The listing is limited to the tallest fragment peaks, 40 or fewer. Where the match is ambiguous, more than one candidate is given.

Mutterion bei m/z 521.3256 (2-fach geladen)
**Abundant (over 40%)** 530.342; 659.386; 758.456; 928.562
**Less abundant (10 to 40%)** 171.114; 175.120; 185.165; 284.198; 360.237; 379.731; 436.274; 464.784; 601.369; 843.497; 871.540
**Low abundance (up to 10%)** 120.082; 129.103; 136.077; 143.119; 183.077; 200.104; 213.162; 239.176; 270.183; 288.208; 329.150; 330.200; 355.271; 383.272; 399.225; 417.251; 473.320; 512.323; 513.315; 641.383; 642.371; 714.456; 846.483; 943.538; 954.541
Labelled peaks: 143.12 -> a2; 171.11 -> b2; 175.12 -> y1; 185.17 -> int(LV-CO); 213.16 -> int(LV); 270.18 -> int(GLV); 284.20 -> b3; 330.20 -> y6++; 360.24 -> y3; 379.73 -> y7++; 399.23 -> int(GLVE); 436.27 -> y8++; 464.78 -> y9++; 473.32 -> y4; 512.32 -> precursor-H2O++; 513.32 -> y5-NH3; 530.34 -> y5; 641.38 -> y6-H2O; 659.39 -> y6; 758.46 -> y7; 871.54 -> y8; 928.56 -> y9
Rank 1: IGLVEGLGKR - 99%
Modifications: none
Chemical formula: C46H84N14O13
Explained intensity: 82%
Bond coverage: 8 of 9
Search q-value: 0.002
Precursor neutral mass: 1040.637 Da

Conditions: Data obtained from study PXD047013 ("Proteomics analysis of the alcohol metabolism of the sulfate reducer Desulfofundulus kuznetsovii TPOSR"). The analysed material came from Desulfofundulus sp. TPOSR. Conditions of this sample: strain: TPOSR (DSM 110707); genome: GCF_011393055.1; material: cells; treatment: lactate (20 mM) as electron donor; time: mid-exponential phase. Cleavage enzyme: trypsin. Note that the data were acquired on Orbitrap Exploris 480 with HCD fragmentation.